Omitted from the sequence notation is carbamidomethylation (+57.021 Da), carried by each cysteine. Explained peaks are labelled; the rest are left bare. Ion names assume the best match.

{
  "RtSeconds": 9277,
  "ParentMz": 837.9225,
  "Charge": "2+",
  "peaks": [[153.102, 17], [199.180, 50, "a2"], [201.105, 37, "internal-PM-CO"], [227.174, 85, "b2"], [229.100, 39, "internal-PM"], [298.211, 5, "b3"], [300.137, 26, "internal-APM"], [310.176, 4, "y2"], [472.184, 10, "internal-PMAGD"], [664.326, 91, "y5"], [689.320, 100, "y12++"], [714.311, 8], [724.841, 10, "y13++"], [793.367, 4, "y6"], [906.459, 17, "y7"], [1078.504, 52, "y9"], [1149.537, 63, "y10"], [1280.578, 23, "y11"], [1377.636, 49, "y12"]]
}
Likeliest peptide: LLAPMAGDLEPEQYK [0.99]
PTMs: none
Elemental formula: C75H119N17O24S
Mass error: -1.8 ppm
Measured neutral mass: 1673.830 Da

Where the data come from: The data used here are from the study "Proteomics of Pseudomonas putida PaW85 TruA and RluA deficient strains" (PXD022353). The sample comes from Pseudomonas putida KT2440. Sample conditions: strain: PaW85 (KT2440 isogenic); material: whole cells; genotype: rluA deletion; medium: M9 glucose + casamino acids; time: mid-log phase. Peptides were generated by digestion with trypsin. These spectra were measured on LTQ Orbitrap XL.